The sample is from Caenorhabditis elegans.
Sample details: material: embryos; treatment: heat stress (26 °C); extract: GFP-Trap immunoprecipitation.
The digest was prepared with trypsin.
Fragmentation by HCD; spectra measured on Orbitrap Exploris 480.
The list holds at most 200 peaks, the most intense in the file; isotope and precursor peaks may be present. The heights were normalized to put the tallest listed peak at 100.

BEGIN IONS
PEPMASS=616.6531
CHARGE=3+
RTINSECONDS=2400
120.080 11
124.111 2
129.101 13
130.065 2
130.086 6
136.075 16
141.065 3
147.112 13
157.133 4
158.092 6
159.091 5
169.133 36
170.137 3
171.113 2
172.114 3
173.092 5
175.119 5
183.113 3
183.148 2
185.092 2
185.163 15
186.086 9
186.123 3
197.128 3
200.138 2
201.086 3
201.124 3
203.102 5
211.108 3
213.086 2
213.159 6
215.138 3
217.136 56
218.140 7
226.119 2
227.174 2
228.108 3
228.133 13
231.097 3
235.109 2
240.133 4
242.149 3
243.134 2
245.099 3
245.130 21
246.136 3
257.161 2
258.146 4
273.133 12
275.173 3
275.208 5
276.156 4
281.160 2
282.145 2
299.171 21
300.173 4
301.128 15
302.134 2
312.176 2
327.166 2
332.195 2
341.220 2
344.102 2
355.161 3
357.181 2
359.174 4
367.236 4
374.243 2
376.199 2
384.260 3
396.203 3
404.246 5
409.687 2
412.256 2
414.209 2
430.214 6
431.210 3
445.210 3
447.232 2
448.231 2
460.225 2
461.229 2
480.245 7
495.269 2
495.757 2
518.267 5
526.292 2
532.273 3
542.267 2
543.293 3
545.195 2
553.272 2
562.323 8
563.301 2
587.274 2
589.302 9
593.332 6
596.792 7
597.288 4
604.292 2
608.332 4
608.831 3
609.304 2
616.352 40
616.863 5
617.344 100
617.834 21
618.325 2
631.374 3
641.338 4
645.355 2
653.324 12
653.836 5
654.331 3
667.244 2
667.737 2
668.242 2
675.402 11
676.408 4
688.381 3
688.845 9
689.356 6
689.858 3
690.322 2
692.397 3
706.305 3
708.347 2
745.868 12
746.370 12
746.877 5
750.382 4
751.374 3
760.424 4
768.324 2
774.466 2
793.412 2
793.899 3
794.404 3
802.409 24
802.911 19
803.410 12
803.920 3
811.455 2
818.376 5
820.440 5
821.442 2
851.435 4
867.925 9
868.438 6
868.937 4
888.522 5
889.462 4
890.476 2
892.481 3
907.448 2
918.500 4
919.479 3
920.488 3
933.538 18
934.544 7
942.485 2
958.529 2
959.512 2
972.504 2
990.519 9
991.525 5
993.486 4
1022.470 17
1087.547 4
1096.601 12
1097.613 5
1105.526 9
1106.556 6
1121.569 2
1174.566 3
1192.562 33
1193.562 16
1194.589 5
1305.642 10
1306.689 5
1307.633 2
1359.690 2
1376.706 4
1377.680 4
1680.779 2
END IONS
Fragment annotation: {"147.112": "y1 +K", "275.208": "y2 +K", "404.246": "y3 +E", "631.374": "y5 +NI", "760.424": "y6 +E", "889.462": "y7 +E", "990.519": "y8 +T", "495.757": "y8++", "1105.526": "y9 +D", "553.272": "y9++", "1192.562": "y10 +S", "596.792": "y10++", "1305.642": "y11 +L", "653.324": "y11++", "1376.706": "y12 +A", "688.845": "y12++", "745.868": "y13++ +N", "802.409": "y14++ +L", "867.925": "y15++ +M", "245.130": "b2 +IM", "543.293": "b5 +LNA", "851.435": "b15++", "129.101": "y1-H2O", "130.086": "y1-NH3", "972.504": "y8-H2O", "1174.566": "y10-H2O", "793.412": "y14-H2O++", "793.899": "y14-NH3++", "217.136": "a2", "299.171": "internal-LNA", "359.174": "internal-MLN", "412.256": "internal-LNAL", "218.140": "a2 isotope", "300.173": "internal-LNA isotope", "597.288": "y10++ isotope", "746.370": "y13++ isotope", "746.877": "y13++ 2nd isotope", "794.404": "y14-NH3++ isotope", "802.911": "y14++ isotope", "803.410": "y14++ 2nd isotope", "991.525": "y8 isotope", "1193.562": "y10 isotope"}
Peptide: IMLNALSDTEENIEKK
Assignment confidence: 0.99
Calculated mass: 1846.9346 Da; Precursor mass error: +1.5 ppm; Explained intensity: 35%; Bond coverage: 14 of 15; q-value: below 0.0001; Taxon: Caenorhabditis elegans; Measured neutral mass: 1846.937 Da